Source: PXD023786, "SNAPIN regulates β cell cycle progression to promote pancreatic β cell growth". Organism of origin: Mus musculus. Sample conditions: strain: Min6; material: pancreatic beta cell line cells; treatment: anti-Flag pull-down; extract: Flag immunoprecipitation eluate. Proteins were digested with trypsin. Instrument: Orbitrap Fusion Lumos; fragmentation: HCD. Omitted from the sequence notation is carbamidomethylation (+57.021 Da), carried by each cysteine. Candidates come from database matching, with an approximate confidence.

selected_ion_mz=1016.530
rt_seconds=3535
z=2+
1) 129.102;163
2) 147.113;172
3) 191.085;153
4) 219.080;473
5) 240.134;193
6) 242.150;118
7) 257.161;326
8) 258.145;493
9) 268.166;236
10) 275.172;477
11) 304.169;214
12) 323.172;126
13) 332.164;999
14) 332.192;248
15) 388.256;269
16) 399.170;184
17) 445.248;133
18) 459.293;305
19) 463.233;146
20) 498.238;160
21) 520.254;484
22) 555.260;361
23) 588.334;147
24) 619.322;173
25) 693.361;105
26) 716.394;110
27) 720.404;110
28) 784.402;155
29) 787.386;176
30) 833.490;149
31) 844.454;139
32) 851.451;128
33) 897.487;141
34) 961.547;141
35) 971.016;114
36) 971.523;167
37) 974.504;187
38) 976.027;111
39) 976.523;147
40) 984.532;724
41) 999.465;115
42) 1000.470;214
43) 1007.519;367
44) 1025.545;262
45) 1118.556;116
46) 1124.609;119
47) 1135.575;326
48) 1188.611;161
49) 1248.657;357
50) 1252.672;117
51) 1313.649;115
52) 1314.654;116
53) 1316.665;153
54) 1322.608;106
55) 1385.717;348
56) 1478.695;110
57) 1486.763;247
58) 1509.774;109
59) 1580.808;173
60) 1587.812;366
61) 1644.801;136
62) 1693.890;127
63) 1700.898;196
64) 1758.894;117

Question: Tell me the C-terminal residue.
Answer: Lysine [K].

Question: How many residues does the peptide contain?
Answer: Its length is 17 residues.

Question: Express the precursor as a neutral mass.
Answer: 2031.045 Da = 2 × (m/z − 1.00728).

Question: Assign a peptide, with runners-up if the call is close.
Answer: M(+15.99)AIITTHLQYQQEAIQK
Estimated confidence: 0.99

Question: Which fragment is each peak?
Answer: 129.10 y1-H2O | 147.11 y1 | 191.09 a2 | 219.08 b2 | 242.15 int LQ | 257.16 y2-H2O | 258.15 y2-NH3 | 268.17 b3-CH4SO | 275.17 y2 | 304.17 a3 | 332.16 b3 | 388.26 y3 | 445.25 b4 | 459.29 y4 | 588.33 y5 | 693.36 y11²⁺ | 716.39 y6 | 720.40 b7-CH4SO | 784.40 b7 | 787.39 b13²⁺ | 833.49 b8-CH4SO | 844.45 y7 | 897.49 b8 | 961.55 b9-CH4SO | 984.53 prec-CH4SO²⁺ | 1007.52 y8 | 1025.55 b9 | 1118.56 y9-NH3 | 1124.61 b10-CH4SO | 1135.58 y9 | 1188.61 b10 | 1248.66 y10 | 1252.67 b11-CH4SO | 1316.67 b11 | 1385.72 y11 | 1486.76 y12 | 1509.77 b13-CH4SO | 1580.81 b14-CH4SO | 1587.81 y13 | 1644.80 b14 | 1693.89 b15-CH4SO | 1700.90 y14

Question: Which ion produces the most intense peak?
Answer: The m/z 332.164 peak is b3, meaning the first 3 residues (MAI), charge 1+.

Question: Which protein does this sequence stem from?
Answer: BLOC-1-related complex subunit 7 (Borcs7, Q9CRC6), residues 72 to 88.

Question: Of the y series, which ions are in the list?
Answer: y1, y2, y3, y4, y5, y6, y7, y8, y9, y10, y11, y12, y13 and y14.

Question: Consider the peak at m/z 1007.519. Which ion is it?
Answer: The ion observed at m/z 1007.519 is y8. It represents the last 8 residues (YQQEAIQK), charge 1+.